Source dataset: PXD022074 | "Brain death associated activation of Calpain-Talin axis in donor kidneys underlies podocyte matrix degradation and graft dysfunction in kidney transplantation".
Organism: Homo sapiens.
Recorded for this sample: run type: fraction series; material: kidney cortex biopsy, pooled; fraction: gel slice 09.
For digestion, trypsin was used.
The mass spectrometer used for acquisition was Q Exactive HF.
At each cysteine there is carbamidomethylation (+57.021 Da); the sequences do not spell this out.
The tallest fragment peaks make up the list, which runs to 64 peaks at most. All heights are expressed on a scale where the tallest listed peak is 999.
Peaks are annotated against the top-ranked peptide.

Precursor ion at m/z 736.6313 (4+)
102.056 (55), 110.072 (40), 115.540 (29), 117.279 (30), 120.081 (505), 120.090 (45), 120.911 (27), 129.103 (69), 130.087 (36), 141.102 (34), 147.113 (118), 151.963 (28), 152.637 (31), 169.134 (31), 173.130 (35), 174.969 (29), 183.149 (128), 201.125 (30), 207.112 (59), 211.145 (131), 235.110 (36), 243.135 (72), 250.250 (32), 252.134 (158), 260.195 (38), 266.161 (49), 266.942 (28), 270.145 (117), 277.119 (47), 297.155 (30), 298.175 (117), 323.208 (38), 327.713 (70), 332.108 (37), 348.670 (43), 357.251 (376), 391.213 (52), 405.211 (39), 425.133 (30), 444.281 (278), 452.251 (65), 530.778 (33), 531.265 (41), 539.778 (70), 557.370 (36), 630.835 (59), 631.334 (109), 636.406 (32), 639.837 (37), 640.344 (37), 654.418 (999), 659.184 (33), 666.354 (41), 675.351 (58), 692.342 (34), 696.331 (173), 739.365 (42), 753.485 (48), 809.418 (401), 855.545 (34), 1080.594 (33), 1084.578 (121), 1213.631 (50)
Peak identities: {"102.06": "imm. E", "110.07": "imm. H", "120.08": "imm. F", "129.10": "y1-H2O", "130.09": "y1-NH3", "147.11": "y1", "173.13": "internal-TV-CO", "183.15": "internal-IP-CO", "201.13": "internal-TV", "211.15": "internal-IP", "243.14": "internal-EI", "252.13": "internal-PAT-H2O", "260.20": "y2", "266.16": "b2", "270.15": "internal-PAT", "277.12": "internal-FE", "298.18": "internal-TVP", "327.71": "y6^2+", "332.11": "internal-DDT", "348.67": "b6^2+", "357.25": "y3", "405.21": "b7^2+", "444.28": "y4", "530.78": "b10-H2O^2+", "531.27": "b10-NH3^2+", "539.78": "b10^2+", "557.37": "y5", "630.84": "b12-H2O^2+", "636.41": "y6-H2O", "639.84": "b12^2+", "640.34": "b12^2+ isotope", "654.42": "y6", "666.35": "b13-H2O^2+", "675.35": "b13^2+", "696.33": "b6", "753.49": "y7", "809.42": "b7", "1084.58": "y10", "1213.63": "y11"}
Hits:
* HKSDVEIPATVTAFSFEDDTVPLSPLK [0.99]
Molecular formula: C133H207N31O44; Theoretical neutral mass: 2942.4913 Da; Error: +1.6 ppm; Share of listed intensity explained: 84%; Bonds covered: 15 of 26; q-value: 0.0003; Source protein: Gamma-adducin (ADD3, Q9UEY8); Protein positions: 400-426; Measured neutral mass: 2942.496 Da